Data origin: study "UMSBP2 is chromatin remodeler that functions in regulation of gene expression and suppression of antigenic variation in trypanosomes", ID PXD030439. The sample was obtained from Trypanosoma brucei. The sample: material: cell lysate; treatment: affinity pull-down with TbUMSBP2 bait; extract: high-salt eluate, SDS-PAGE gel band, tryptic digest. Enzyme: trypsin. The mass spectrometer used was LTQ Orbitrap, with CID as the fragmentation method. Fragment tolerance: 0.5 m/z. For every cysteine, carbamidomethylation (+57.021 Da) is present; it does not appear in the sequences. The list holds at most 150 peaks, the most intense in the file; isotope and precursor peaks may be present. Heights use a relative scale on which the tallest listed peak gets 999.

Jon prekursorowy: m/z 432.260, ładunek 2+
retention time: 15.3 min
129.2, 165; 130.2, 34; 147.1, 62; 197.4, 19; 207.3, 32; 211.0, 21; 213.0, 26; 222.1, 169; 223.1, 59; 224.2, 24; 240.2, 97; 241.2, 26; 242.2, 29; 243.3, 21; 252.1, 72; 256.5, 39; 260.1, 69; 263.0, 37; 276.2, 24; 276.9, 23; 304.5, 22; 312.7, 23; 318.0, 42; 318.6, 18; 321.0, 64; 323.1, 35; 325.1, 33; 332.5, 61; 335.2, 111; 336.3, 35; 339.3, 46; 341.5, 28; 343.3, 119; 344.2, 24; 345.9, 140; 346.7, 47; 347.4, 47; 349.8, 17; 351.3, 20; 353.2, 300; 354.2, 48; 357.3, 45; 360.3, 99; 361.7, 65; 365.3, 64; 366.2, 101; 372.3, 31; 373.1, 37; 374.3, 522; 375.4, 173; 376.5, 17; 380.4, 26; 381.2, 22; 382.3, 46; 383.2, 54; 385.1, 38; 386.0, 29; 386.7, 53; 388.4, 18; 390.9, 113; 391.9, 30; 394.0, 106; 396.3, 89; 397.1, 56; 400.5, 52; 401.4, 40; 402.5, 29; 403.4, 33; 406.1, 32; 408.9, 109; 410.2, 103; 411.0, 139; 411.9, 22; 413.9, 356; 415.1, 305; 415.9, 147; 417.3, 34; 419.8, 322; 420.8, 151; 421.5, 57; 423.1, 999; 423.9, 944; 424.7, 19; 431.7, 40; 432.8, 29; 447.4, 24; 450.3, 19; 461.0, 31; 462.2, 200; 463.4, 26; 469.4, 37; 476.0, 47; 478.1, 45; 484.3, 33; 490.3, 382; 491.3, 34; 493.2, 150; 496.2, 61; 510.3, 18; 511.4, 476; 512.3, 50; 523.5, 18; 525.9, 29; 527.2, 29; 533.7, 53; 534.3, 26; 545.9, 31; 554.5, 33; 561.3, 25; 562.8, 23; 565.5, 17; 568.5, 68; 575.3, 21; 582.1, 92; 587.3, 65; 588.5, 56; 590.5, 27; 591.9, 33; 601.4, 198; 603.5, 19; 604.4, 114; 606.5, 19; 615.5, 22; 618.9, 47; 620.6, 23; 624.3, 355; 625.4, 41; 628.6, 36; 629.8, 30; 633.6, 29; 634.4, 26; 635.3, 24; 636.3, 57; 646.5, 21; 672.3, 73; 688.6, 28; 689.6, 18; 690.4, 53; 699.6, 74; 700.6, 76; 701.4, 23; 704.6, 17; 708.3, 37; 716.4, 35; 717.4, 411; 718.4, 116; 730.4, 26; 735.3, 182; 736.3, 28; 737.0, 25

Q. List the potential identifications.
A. [Gln->pyro-Glu]-QKIHNLK 98%

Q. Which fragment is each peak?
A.
423.1 → prec-H2O 2+
374.3 → y3
511.4 → y4
717.4 → b6
490.3 → b4
624.3 → y5
353.2 → b3
375.4 → y3 13C
222.1 → b2-H2O
129.2 → y1-H2O
718.4 → b6 13C
604.4 → b5
335.2 → b3-H2O
240.2 → b2
260.1 → y2
587.3 → b5-NH3
147.1 → y1
512.3 → y4 13C
354.2 → b3 13C
625.4 → y5 13C
491.3 → b4 13C

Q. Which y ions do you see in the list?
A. y1, y2, y3, y4 and y5.

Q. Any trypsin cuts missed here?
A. After K2; 1 in total.

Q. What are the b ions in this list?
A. b2, b3, b4, b5 and b6.